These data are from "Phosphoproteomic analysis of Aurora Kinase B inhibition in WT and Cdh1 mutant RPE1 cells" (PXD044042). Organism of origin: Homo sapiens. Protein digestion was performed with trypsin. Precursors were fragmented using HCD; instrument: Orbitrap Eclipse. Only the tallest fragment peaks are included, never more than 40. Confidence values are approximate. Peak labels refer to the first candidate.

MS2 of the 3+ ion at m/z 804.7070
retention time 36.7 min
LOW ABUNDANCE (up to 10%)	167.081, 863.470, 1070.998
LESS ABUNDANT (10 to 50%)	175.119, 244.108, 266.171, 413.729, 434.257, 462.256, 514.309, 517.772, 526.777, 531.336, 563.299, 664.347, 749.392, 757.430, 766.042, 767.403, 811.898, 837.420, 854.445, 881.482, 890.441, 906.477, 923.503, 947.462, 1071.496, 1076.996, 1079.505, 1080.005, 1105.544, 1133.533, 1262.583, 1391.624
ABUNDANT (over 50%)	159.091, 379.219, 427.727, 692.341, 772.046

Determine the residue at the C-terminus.
R, that is, arginine.

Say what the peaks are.
175.119 y1+ +R, 531.336 y4+ +SIR, 266.171 y4++, 757.430 y6+ +PE, 379.219 y6++, 434.257 b1+ +[TMTpro]-E, 563.299 b2+ +E, 692.341 b3+ +E, 890.441 b5+ +PT, 947.462 b6+ +G, 1133.533 b7+ +W, 1262.583 b8+ +E, 1391.624 b9+ +E, 514.309 y4-NH3+, 413.729 y7-H3PO4++, 923.503 y8-H3PO4+, 462.256 y8-H3PO4++, 526.777 y9-H3PO4++, 811.898 y14-H3PO4++, 664.347 a3+, 1105.544 a7+, 772.046 prec-H3PO4+++, 244.108 int(GW), 159.091 imm. W

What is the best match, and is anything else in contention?
[TMTpro]-EEEPTGWEEPS[Phospho]PESIRR (prob. 99%)

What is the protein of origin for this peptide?
Trinucleotide repeat-containing gene 6A protein (TNRC6A, Q8NDV7), residues 981 to 997.

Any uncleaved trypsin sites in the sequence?
Yes; the enzyme missed 1, after R16.